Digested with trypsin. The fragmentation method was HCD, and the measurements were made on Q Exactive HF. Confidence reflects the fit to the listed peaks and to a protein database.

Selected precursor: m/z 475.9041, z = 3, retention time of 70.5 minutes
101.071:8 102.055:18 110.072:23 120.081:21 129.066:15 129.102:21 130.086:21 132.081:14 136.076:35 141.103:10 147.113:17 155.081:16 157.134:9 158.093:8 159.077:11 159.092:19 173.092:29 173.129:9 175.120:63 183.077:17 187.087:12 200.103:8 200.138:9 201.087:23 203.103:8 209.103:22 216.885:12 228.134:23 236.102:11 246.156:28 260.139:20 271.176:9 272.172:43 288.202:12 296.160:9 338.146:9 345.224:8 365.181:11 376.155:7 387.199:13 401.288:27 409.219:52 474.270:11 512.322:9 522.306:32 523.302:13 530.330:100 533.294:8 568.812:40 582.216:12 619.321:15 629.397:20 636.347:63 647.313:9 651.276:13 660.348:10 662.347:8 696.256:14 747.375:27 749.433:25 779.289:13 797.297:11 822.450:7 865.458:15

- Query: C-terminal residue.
  Arginine, written R.

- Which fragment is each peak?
  102.055 imm(E), 110.072 imm(H), 158.093 y1-NH3, 175.120 y1, 209.103 b2, 271.176 y2-NH3, 288.202 y2, 338.146 b3, 401.288 y3, 512.322 y4-H2O, 530.330 y4, 582.216 b5, 629.397 y5, 696.256 b6, 779.289 b7-H2O

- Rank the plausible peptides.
  #1 AHEEDNTVELLR (99%)

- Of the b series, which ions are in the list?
  b2, b3, b5 and b6.

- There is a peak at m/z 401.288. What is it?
  m/z 401.288 = y3; the last 3 residues (LLR), charge 1+.

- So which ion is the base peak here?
  The peak at m/z 530.330 is y4: the last 4 residues (ELLR), charge 1+.